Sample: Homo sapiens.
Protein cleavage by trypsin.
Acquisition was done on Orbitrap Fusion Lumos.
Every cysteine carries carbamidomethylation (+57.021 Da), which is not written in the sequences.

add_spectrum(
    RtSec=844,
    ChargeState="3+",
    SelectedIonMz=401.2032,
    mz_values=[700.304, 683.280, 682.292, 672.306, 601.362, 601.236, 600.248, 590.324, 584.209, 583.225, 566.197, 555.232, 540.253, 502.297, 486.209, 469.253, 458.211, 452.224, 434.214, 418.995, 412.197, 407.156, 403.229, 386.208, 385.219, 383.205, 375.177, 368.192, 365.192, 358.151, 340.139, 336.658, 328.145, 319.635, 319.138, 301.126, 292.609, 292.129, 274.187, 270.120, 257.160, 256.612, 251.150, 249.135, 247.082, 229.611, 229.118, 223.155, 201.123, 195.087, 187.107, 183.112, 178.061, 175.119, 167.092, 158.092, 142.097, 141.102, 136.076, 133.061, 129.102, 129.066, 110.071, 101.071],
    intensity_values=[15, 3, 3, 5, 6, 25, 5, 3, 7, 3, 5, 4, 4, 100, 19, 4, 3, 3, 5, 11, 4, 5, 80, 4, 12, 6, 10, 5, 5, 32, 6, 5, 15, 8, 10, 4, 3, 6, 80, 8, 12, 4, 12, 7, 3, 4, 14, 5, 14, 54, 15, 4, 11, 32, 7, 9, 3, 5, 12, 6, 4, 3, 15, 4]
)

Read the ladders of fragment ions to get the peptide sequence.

For precursor m/z 401.2032 and charge 3+: neutral mass 1200.588 Da.

y series from the C-terminal end, starting value H2O + H+ (19.018):
y1 175.119: +156.101 = R
y2 274.187: +99.068 = V
y3 403.229: +129.042 = E
y4 502.297: +99.068 = V
y5 601.362: +99.065 = V
MH+ - last y ion: 600.23 = unidentified residues

b ladder, starting at 1.007 for a proton, read from the N-terminus:
b2 195.087: +194.080 = a gap that may be G + H (this step gives no order)
b3 358.151: +163.064 = Y
b4 486.209: +128.058 = Q
b5 601.236: +115.027 = a mass that would fit D
b6 700.304: +99.068 = V

Partial sequence: (194.080 Da)YQ(115.027 Da)VVEVR.

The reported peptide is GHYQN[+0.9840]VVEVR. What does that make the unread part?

194.080: GH, 194.080 by calculation
115.027: N[+0.9840], 115.027 by calculation
Peptide mass: 1200.589 Da (calculated).

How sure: 95%
Runners-up: GHYQ[+0.9840]NVVEVR [5%]
Ion assignments under the best match: 101.07 imm Q, 110.07 imm H, 136.08 imm Y, 158.09 y_1-NH3, 167.09 a_2, 175.12 y_1, 195.09 b_2, 201.12 int. VE-CO, 229.12 int. VE, 257.16 y_2-NH3, 274.19 y_2, 292.13 int. YQ, 292.61 b_5-NH3++, 340.14 b_3-H2O, 358.15 b_3, 385.22 y_3-H2O, 403.23 y_3, 407.16 int. YQN[+0.9840], 458.21 a_4, 486.21 b_4, 502.30 y_4, 583.23 b_5-H2O, 584.21 b_5-NH3, 601.24 b_5, 601.36 y_5, 672.31 a_6, 682.29 b_6-H2O, 683.28 b_6-NH3, 700.30 b_6